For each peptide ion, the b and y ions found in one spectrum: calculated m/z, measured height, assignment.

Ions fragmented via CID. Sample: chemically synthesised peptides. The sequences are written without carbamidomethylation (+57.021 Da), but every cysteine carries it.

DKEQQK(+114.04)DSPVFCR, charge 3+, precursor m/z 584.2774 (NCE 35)
(678.339 m/z, 999) = y5
(537.247 m/z, 609) = b8++
(339.673 m/z, 509) = y5++
(482.218 m/z, 490) = y3
(493.731 m/z, 360) = b7++
(765.371 m/z, 290) = y6
(561.772 m/z, 180) = y8++
(880.398 m/z, 180) = y7
(629.289 m/z, 160) = b5
(1073.486 m/z, 160) = b8
(436.217 m/z, 140) = b6++
(635.307 m/z, 140) = b10++
(754.352 m/z, 140) = y11++
(383.189 m/z, 130) = y6++
(501.230 m/z, 110) = b4
(625.801 m/z, 100) = y9++
(986.454 m/z, 90) = b7
(244.129 m/z, 70) = b2
(335.150 m/z, 60) = y2
(373.172 m/z, 60) = b3
(788.857 m/z, 50) = b12++
(689.830 m/z, 30) = y10++
(708.841 m/z, 30) = b11++
(871.427 m/z, 30) = b6
(241.613 m/z, 20) = y3++
(581.286 m/z, 20) = y4
(818.399 m/z, 20) = y12++
(175.119 m/z, 10) = y1
(291.147 m/z, 10) = y4++
(440.703 m/z, 10) = y7++

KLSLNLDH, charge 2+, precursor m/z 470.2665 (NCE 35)
(698.347 m/z, 999) = y6
(811.431 m/z, 739) = y7
(784.456 m/z, 589) = b7
(156.077 m/z, 270) = y1
(498.231 m/z, 130) = y4
(611.315 m/z, 120) = y5
(242.186 m/z, 110) = b2
(271.104 m/z, 110) = y2
(384.188 m/z, 80) = y3
(442.302 m/z, 80) = b4
(669.429 m/z, 70) = b6
(329.218 m/z, 30) = b3
(406.219 m/z, 30) = y7++
(556.345 m/z, 30) = b5

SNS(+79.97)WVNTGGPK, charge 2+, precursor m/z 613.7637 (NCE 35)
(573.299 m/z, 999) = y6
(672.367 m/z, 569) = y7
(555.160 m/z, 320) = b4
(858.447 m/z, 300) = y8
(459.256 m/z, 210) = y5
(1025.445 m/z, 200) = y9
(358.208 m/z, 160) = y4
(202.082 m/z, 120) = b2
(654.228 m/z, 120) = b5
(429.727 m/z, 110) = y8++
(301.187 m/z, 70) = y3
(369.081 m/z, 70) = b3
(513.226 m/z, 50) = y9++
(768.271 m/z, 50) = b6
(244.166 m/z, 40) = y2
(570.248 m/z, 40) = y10++
(869.319 m/z, 40) = b7
(926.340 m/z, 20) = b8
(1080.415 m/z, 20) = b10
(983.362 m/z, 10) = b9

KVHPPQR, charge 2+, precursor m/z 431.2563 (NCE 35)
(497.283 m/z, 999) = y4
(317.675 m/z, 759) = y5++
(365.230 m/z, 320) = b3
(634.342 m/z, 240) = y5
(367.209 m/z, 190) = y6++
(249.145 m/z, 120) = y4++
(733.410 m/z, 70) = y6
(400.230 m/z, 60) = y3
(228.171 m/z, 40) = b2
(303.178 m/z, 40) = y2
(687.394 m/z, 30) = b6
(175.119 m/z, 20) = y1

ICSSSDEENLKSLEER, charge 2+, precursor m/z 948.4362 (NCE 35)
(633.320 m/z, 999) = y5
(1246.627 m/z, 648) = y10
(811.879 m/z, 621) = y14++
(761.415 m/z, 567) = y6
(874.499 m/z, 459) = y7
(1117.585 m/z, 378) = y9
(988.542 m/z, 351) = y8
(891.894 m/z, 297) = y15++
(1135.457 m/z, 243) = b10
(1622.750 m/z, 243) = y14
(546.288 m/z, 216) = y4
(724.847 m/z, 216) = y12++
(768.363 m/z, 216) = y13++
(304.162 m/z, 189) = y2
(433.204 m/z, 162) = y3
(559.296 m/z, 162) = y9++
(1361.654 m/z, 162) = y11
(1448.686 m/z, 162) = y12
(1592.711 m/z, 162) = b14
(1022.373 m/z, 135) = b9
(650.245 m/z, 108) = b6
(908.330 m/z, 108) = b8
(1263.552 m/z, 108) = b11
(1350.584 m/z, 108) = b12
(623.817 m/z, 81) = y10++
(1463.668 m/z, 81) = b13
(1535.718 m/z, 81) = y13
(1721.753 m/z, 81) = b15
(361.154 m/z, 54) = b3
(632.280 m/z, 54) = b11++
(681.331 m/z, 54) = y11++
(861.380 m/z, 54) = b15++
(494.775 m/z, 27) = y8++
(779.288 m/z, 27) = b7

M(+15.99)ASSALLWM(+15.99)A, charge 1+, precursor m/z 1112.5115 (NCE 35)
(876.428 m/z, 999) = b8
(1023.464 m/z, 839) = b9
(690.349 m/z, 579) = b7
(649.338 m/z, 230) = y5
(536.254 m/z, 180) = y4
(577.265 m/z, 180) = b6
(423.170 m/z, 160) = y3
(894.439 m/z, 140) = y8
(807.407 m/z, 120) = y7
(720.375 m/z, 90) = y6
(464.181 m/z, 20) = b5
(965.476 m/z, 20) = y9

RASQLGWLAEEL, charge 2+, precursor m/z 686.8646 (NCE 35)
(621.317 m/z, 999) = b11++
(799.421 m/z, 500) = b7
(912.505 m/z, 440) = b8
(556.320 m/z, 360) = b5
(574.308 m/z, 330) = y5
(983.542 m/z, 300) = b9
(1112.585 m/z, 260) = b10
(443.236 m/z, 160) = b4
(461.224 m/z, 120) = y4
(613.342 m/z, 110) = b6
(817.409 m/z, 90) = y7
(390.187 m/z, 70) = y3
(261.145 m/z, 60) = y2
(760.388 m/z, 60) = y6
(930.493 m/z, 60) = y8
(492.275 m/z, 30) = b9++
(456.756 m/z, 20) = b8++
(1241.627 m/z, 20) = b11
(1058.552 m/z, 10) = y9
(1145.584 m/z, 10) = y10

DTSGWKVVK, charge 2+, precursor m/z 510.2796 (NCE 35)
(452.766 m/z, 999) = y8++
(402.242 m/z, 815) = y7++
(803.477 m/z, 478) = y7
(873.446 m/z, 456) = b8
(716.445 m/z, 369) = y6
(774.378 m/z, 315) = b7
(473.345 m/z, 185) = y4
(659.424 m/z, 152) = y5
(246.181 m/z, 141) = y2
(217.082 m/z, 109) = b2
(345.250 m/z, 98) = y3
(547.215 m/z, 98) = b5
(147.113 m/z, 54) = y1
(358.726 m/z, 54) = y6++
(675.310 m/z, 54) = b6
(330.216 m/z, 22) = y5++
(361.135 m/z, 22) = b4
(387.693 m/z, 22) = b7++
(437.227 m/z, 22) = b8++

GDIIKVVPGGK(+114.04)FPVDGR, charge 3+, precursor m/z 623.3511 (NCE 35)
(543.289 m/z, 999) = y5
(725.456 m/z, 789) = b7
(572.299 m/z, 629) = y10++
(690.357 m/z, 470) = y6
(818.956 m/z, 260) = b15++
(232.140 m/z, 180) = y2
(735.415 m/z, 170) = y13++
(791.957 m/z, 140) = y14++
(589.848 m/z, 100) = b11++
(663.382 m/z, 90) = b12++
(286.140 m/z, 80) = b3
(399.224 m/z, 80) = b4
(272.148 m/z, 70) = y5++
(345.682 m/z, 60) = y6++
(347.167 m/z, 50) = y3
(879.530 m/z, 50) = b9
(936.551 m/z, 50) = b10
(466.751 m/z, 40) = y7++
(671.367 m/z, 40) = y12++
(761.443 m/z, 40) = b14++
(440.269 m/z, 30) = b9++
(446.236 m/z, 30) = y4
(495.262 m/z, 30) = y8++
(822.508 m/z, 30) = b8
(1178.689 m/z, 30) = b11
(523.773 m/z, 20) = y9++
(527.319 m/z, 20) = b5
(626.387 m/z, 20) = b6
(848.499 m/z, 20) = y15++
(1046.538 m/z, 20) = y9
(1143.591 m/z, 20) = y10
(1325.758 m/z, 20) = b12

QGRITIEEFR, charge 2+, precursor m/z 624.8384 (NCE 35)
(927.489 m/z, 999) = b8
(322.187 m/z, 833) = y2
(798.447 m/z, 250) = b7
(451.230 m/z, 166) = y3
(580.273 m/z, 125) = y4
(794.404 m/z, 125) = y6
(907.488 m/z, 125) = y7
(1074.558 m/z, 83) = b9
(560.809 m/z, 62) = y9++
(693.357 m/z, 62) = y5
(532.298 m/z, 42) = y8++
(669.404 m/z, 42) = b6
(342.188 m/z, 21) = b3
(1120.611 m/z, 21) = y9

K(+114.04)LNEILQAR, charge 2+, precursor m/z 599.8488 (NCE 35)
(843.468 m/z, 999) = y7
(487.299 m/z, 569) = y4
(356.229 m/z, 280) = b2
(374.215 m/z, 280) = y3
(729.425 m/z, 260) = y6
(712.399 m/z, 230) = b5
(825.483 m/z, 180) = b6
(470.272 m/z, 140) = b3
(246.156 m/z, 120) = y2
(953.541 m/z, 90) = b7
(956.552 m/z, 90) = y8
(356.703 m/z, 70) = b5++
(1024.579 m/z, 60) = b8
(175.119 m/z, 30) = y1
(413.245 m/z, 10) = b6++
(512.793 m/z, 10) = b8++

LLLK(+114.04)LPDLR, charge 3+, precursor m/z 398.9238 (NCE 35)
(484.798 m/z, 999) = y7++
(500.283 m/z, 549) = y4
(250.645 m/z, 460) = y4++
(348.244 m/z, 240) = b5++
(227.175 m/z, 210) = b2
(695.481 m/z, 120) = b5
(541.340 m/z, 110) = y8++
(340.259 m/z, 100) = b3
(428.256 m/z, 100) = y6++
(582.397 m/z, 90) = b4
(307.187 m/z, 70) = y5++
(288.203 m/z, 60) = y2
(291.702 m/z, 30) = b4++
(613.367 m/z, 20) = y5
(403.230 m/z, 10) = y3

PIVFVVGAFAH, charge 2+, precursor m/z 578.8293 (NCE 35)
(946.515 m/z, 999) = y9
(847.446 m/z, 849) = y8
(502.241 m/z, 799) = y5
(601.309 m/z, 769) = y6
(556.349 m/z, 559) = b5
(655.418 m/z, 490) = b6
(700.378 m/z, 470) = y7
(310.213 m/z, 360) = b3
(457.281 m/z, 350) = b4
(211.144 m/z, 340) = b2
(445.219 m/z, 230) = y4
(712.439 m/z, 140) = b7
(374.182 m/z, 130) = y3
(783.476 m/z, 120) = b8
(227.114 m/z, 60) = y2
(930.545 m/z, 60) = b9
(1001.582 m/z, 60) = b10
(530.303 m/z, 40) = y10++
(1059.599 m/z, 40) = y10
(473.761 m/z, 20) = y9++
(301.158 m/z, 10) = y6++